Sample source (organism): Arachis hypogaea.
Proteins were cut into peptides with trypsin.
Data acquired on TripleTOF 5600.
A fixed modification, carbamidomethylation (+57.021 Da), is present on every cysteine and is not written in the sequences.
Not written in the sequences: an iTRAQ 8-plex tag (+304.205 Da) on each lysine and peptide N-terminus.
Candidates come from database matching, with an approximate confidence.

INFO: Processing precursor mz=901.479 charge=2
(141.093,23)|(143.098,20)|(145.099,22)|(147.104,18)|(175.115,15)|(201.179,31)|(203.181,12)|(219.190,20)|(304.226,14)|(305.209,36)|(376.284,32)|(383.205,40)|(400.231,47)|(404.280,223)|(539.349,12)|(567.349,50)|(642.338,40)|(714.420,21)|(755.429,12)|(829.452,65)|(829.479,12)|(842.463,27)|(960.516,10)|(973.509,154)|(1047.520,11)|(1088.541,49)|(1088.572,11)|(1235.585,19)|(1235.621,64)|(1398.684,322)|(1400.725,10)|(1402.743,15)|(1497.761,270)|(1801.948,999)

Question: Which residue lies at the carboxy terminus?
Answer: R, arginine.

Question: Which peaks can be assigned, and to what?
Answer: 400.231 is y_4; 642.338 is y_7; 755.429 is y_8; 842.463 is y_9; 973.509 is y_10; 1088.541 is y_11; 1235.585 is y_12; 1398.684 is y_13; 404.280 is b_1; 567.349 is b_2; 714.420 is b_3; 829.452 is b_4; 1047.520 is b_6; 383.205 is y_4-17; 376.284 is a_1; 539.349 is a_2; 1801.948 is precursor

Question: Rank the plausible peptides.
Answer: VYFDMSIGGQPAGR (very high, 99%)

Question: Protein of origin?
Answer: Peptidyl-prolyl cis-trans isomerase (CYC, G9HPX8), residues 6 to 19 (other genes whose proteins hold it: 1).

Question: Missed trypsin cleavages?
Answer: No, none.

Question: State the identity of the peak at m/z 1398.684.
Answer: For m/z 1398.684, the assignment is y_13: the last 13 residues (YFDMSIGGQPAGR), charge 1+.

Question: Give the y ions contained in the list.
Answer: y4, y7, y8, y9, y10, y11, y12 and y13.